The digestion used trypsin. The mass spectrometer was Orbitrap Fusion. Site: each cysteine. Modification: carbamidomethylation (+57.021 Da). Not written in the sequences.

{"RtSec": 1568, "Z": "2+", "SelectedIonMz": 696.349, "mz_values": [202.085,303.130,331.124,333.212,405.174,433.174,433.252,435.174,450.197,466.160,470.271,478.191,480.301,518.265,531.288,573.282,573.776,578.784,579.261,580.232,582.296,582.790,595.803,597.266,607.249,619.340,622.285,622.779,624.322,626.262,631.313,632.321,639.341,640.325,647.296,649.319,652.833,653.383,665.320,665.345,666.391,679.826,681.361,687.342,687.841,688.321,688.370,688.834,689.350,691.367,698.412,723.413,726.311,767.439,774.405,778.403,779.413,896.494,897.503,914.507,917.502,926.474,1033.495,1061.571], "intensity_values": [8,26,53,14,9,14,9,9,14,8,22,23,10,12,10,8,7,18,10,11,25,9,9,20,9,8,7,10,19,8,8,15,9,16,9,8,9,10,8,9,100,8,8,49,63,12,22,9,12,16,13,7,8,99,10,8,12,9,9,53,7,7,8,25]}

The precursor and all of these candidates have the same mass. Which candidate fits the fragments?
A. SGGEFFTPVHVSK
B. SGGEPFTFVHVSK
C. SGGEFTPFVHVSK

A; SGGEFFTPVHVSK.

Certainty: 0.99
Peak assignments: 202.09 is b3, 303.13 is a4, 331.12 is b4, 333.21 is y3, 433.25 is internal PVHV, 450.20 is a5, 470.27 is y4, 478.19 is b5, 531.29 is y9^2+, 607.25 is b6-H2O, 624.32 is y11^2+, 652.83 is y12^2+, 666.39 is y6, 687.34 is precursor-H2O^2+, 687.84 is precursor-NH3^2+, 726.31 is b7, 767.44 is y7, 896.49 is y8-H2O, 897.50 is y8-H2O M+1, 914.51 is y8, 1061.57 is y9